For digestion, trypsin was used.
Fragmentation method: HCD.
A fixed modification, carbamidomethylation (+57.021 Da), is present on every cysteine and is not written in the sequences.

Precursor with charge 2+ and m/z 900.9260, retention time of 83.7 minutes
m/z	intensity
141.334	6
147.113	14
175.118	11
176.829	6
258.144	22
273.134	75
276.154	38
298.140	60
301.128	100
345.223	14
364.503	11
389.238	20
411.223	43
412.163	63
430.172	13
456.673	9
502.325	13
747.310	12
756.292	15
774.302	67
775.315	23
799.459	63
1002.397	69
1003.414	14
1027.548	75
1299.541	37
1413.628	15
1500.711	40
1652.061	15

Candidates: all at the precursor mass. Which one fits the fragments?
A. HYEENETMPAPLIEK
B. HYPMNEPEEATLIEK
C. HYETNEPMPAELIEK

C, sequence HYETNEPMPAELIEK.

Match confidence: 99%
Matched peaks:
147.11 → y1
258.14 → y2-H2O
273.13 → a2
276.15 → y2
298.14 → int. PAE
301.13 → b2
389.24 → y3
411.22 → int. PAEL
412.16 → b3-H2O
430.17 → b3
502.33 → y4
756.29 → b6-H2O
774.30 → b6
799.46 → y7
1002.40 → b8
1027.55 → y9
1299.54 → b11
1500.71 → y13